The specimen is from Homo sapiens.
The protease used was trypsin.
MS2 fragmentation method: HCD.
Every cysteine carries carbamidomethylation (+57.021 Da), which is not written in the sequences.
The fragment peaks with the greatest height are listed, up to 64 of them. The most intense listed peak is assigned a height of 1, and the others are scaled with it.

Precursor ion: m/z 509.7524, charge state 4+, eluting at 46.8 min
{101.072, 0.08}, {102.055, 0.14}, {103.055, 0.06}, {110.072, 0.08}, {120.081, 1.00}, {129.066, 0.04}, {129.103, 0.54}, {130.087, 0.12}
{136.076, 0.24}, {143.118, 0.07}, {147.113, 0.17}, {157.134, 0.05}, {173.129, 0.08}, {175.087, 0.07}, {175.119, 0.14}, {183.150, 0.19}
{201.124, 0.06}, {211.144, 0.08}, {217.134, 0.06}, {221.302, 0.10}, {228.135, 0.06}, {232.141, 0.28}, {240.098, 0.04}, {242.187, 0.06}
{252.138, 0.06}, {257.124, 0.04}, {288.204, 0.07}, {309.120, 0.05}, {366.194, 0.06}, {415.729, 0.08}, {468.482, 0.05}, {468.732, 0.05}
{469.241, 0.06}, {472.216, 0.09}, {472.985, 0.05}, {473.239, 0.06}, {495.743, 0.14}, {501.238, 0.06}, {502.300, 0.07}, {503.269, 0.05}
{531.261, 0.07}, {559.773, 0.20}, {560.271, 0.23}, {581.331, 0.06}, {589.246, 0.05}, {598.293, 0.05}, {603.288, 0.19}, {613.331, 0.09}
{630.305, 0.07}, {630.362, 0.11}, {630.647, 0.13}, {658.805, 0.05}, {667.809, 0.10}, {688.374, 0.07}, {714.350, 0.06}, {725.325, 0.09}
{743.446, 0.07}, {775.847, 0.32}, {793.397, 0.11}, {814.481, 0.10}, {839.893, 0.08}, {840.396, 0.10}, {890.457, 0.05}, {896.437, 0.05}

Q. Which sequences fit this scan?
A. FPLKTDESGACVIDRDGR, probability 99%

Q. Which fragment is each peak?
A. 175.12: y1; 232.14: y2; 503.27: y4; 252.14: y4++; 366.19: y6++; 415.73: y7++; 495.74: y8++; 531.26: y9++; 559.77: y10++; 603.29: y11++; 667.81: y12++; 725.33: y13++; 775.85: y14++; 839.89: y15++; 560.27: y15+++; 896.44: y16++; 630.31: y17+++; 472.99: y17++++; 714.35: y6-NH3; 658.81: y12-H2O++; 217.13: a2; 101.07: int(GA-CO); 129.07: int(GA); 183.15: int(PL-CO); 211.14: int(PL); 242.19: int(LK); 102.06: imm. E; 120.08: imm. F; 473.24: y17++++ isotope; 840.40: y15++ isotope